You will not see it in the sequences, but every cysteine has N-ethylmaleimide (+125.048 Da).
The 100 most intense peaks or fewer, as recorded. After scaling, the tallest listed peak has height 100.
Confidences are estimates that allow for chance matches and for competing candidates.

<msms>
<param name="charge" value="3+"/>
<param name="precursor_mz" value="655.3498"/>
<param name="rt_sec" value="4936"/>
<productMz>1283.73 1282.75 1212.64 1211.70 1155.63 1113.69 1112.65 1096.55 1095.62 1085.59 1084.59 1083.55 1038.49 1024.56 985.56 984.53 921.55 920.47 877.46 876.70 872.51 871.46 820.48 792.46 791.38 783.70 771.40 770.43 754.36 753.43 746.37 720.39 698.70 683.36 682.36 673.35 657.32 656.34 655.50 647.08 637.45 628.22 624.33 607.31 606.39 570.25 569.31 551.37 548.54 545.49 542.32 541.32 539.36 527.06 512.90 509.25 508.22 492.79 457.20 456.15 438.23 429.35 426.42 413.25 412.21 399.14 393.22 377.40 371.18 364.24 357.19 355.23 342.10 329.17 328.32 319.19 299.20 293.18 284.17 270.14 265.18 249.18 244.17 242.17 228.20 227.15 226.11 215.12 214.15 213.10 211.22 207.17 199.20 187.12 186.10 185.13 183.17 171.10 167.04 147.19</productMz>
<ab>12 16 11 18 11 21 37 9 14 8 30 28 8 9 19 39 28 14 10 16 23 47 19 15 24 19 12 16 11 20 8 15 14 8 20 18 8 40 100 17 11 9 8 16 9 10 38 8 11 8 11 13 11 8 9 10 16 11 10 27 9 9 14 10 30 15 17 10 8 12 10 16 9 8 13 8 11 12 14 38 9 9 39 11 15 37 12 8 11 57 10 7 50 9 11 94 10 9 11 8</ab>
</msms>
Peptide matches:
* [Delta:H(2)C(2)]-DAGEGLLAVQITDPEGKPK - strong
Matched intensity: 48%; Backbone bonds with an ion: 15 of 18; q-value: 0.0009; Measured neutral mass: 1963.028 Da; Order taken from the database: D1-A2, P14-E15, G16-K17
Annotated peaks:
| m/z | ion |
|---|---|
| 147.19 | y1 |
| 185.13 | a2 |
| 213.10 | b2 |
| 227.15 | y2-NH3 |
| 242.17 | a3 |
| 244.17 | y2 |
| 270.14 | b3 |
| 328.32 | y6++ |
| 355.23 | y3-NH3 |
| 371.18 | a4 |
| 399.14 | b4 |
| 429.35 | y4 |
| 438.23 | b5-H2O |
| 456.15 | b5 |
| 457.20 | b5 13C |
| 492.79 | y9++ |
| 541.32 | y5-NH3 or a6 |
| 569.31 | b6 |
| 570.25 | b6 13C |
| 606.39 | y11++ |
| 682.36 | b7 |
| 683.36 | b7 13C |
| 698.70 | y13++ |
| 753.43 | b8 |
| 754.36 | b8 13C |
| 770.43 | y7 |
| 783.70 | y15++ |
| 871.46 | y8 |
| 872.51 | y8 13C |
| 876.70 | y17++ |
| 984.53 | y9 |
| 985.56 | y9 13C |
| 1112.65 | y10 |
| 1113.69 | y10 13C |
| 1211.70 | y11 |
| 1212.64 | y11 13C |
| 1282.75 | y12 |
| 1283.73 | y12 13C |

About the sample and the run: Species in the dataset: Homo sapiens and Mus musculus. The sample: extract: in-gel tryptic digest. Digestion protease: trypsin. MS2 spectra: HCD, acquired on Orbitrap Fusion Lumos. The fragment scans are low resolution (about ±0.5 m/z).